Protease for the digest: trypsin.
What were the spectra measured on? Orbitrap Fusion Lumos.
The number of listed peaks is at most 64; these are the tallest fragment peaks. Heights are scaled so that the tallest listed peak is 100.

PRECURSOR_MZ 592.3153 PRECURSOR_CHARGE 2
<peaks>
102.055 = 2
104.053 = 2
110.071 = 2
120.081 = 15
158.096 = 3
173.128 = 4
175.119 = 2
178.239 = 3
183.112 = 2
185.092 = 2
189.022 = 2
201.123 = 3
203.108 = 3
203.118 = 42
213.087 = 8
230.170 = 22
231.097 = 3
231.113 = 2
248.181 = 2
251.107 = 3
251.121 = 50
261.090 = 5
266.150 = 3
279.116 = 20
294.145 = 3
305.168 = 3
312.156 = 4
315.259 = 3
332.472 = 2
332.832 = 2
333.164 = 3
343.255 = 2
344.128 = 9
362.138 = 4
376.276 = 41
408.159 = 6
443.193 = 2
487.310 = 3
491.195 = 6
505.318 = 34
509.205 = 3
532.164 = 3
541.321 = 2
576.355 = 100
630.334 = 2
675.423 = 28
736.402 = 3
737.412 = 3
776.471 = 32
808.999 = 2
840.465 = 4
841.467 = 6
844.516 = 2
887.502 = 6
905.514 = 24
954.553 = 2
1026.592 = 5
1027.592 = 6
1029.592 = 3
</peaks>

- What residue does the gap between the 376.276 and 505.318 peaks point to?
  The gap amounts to 129.042; the matching residue is glutamate (E) at residue mass 129.043.

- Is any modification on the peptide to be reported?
  Yep: a TMT 6/10/11-plex tag on K8.

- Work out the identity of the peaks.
  576.355 y3, 251.121 a2, 376.276 y1, 505.318 y2, 776.471 y5, 675.423 y4, 905.514 y6, 230.170 cleaved tag, 279.116 b2, 120.081 F immonium, 344.128 MET-H2O internal, 213.087 ET-H2O internal, 887.502 y6-H2O, 491.195 b4-H2O, 408.159 b3, 261.090 ME internal, 362.138 MET internal, 173.128 TV-CO internal, 487.310 y2-H2O, 201.123 TV internal, 231.097 ET internal, 509.205 b4, 183.112 TV-H2O internal, 102.055 E immonium, 104.053 M immonium

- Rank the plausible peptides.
  FMETVAEK(tmt) [confident]

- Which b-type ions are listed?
  b2, b3 and b4.